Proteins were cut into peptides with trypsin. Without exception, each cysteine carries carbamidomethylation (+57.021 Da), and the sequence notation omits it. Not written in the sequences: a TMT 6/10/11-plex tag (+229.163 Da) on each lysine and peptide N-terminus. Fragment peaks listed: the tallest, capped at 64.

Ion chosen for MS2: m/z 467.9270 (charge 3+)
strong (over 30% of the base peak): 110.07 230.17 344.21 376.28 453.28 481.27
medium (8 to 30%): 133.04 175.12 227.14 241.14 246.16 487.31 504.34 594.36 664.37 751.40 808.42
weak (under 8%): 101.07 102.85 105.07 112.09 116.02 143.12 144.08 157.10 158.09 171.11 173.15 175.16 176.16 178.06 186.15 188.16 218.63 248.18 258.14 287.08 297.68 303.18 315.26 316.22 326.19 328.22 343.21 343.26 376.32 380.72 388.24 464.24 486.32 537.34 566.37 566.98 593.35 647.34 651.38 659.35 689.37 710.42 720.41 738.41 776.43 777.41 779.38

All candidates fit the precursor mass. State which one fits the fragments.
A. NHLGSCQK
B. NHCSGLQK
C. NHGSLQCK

Option A: NHLGSCQK. Matched ions (b and y): 13 for A, 5 for B and 6 for C.

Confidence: 0.99
Peak labels: 376.28 is y1 | 504.34 is y2 | 664.37 is y3 | 751.40 is y4 | 808.42 is y5 | 344.21 is b1 | 481.27 is b2 | 241.14 is b2^2 | 594.36 is b3 | 297.68 is b3^2 | 651.38 is b4 | 326.19 is b4^2 | 738.41 is b5 | 486.32 is y2-18 | 487.31 is y2-17 | 647.34 is y3-17 | 464.24 is b2-17 | 316.22 is a1 | 453.28 is a2 | 566.37 is a3 | 143.12 is internal LG-28 | 171.11 is internal LG | 258.14 is internal LGS | 101.07 is imm(Q) | 110.07 is imm(H) | 133.04 is imm(C(cam)) | 230.17 is intact tag